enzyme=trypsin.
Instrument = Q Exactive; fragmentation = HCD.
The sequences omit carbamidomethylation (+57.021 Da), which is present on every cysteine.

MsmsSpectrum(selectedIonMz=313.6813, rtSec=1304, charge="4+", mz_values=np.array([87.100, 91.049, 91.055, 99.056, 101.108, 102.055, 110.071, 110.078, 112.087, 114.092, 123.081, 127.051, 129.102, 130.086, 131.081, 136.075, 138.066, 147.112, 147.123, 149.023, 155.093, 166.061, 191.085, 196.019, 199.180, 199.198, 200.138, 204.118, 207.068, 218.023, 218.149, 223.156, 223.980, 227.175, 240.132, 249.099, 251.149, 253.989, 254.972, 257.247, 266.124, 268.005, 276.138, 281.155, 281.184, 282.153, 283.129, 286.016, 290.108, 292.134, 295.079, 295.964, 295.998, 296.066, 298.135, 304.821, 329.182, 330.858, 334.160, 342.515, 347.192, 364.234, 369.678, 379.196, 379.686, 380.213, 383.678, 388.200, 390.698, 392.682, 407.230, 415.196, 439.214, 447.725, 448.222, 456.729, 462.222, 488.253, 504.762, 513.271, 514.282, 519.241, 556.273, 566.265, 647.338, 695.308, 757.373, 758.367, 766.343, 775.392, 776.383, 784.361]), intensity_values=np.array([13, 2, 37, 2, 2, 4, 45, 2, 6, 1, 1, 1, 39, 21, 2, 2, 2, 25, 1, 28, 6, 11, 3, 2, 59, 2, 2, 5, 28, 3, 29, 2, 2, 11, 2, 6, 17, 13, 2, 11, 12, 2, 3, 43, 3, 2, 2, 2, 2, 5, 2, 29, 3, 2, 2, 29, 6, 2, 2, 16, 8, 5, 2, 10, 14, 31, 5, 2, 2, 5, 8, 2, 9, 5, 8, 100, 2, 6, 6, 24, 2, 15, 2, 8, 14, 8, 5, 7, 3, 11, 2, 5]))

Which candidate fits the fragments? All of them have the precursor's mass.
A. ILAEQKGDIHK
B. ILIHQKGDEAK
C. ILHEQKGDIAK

Answer: B, ILIHQKGDEAK. b and y ions with a match: 5 for A, 14 for B and 7 for C.

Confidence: 99%
Assigned peaks: y8(2+) at 456.729, a2 at 199.180, immonium H at 110.071, y1-H2O at 129.102, y10(3+) at 380.213, y8(3+) at 304.821, y2 at 218.149, y1 at 147.112, y9(2+) at 513.271, y1-NH3 at 130.086, int IH at 251.149, y9(3+) at 342.515, y5 at 519.241, y6 at 647.338, y7-NH3(2+) at 379.686, int HQ at 266.124, y7 at 775.392, b2 at 227.175, y7-H2O(2+) at 379.196, y3 at 347.192, y7-NH3 at 758.367, y3-H2O at 329.182, y9-NH3(2+) at 504.762, y8-H2O(2+) at 447.725, int LIH at 364.234, immonium E at 102.055, y7(2+) at 388.200, y4 at 462.222, y2-H2O at 200.138, immonium K at 101.108, int IH-CO at 223.156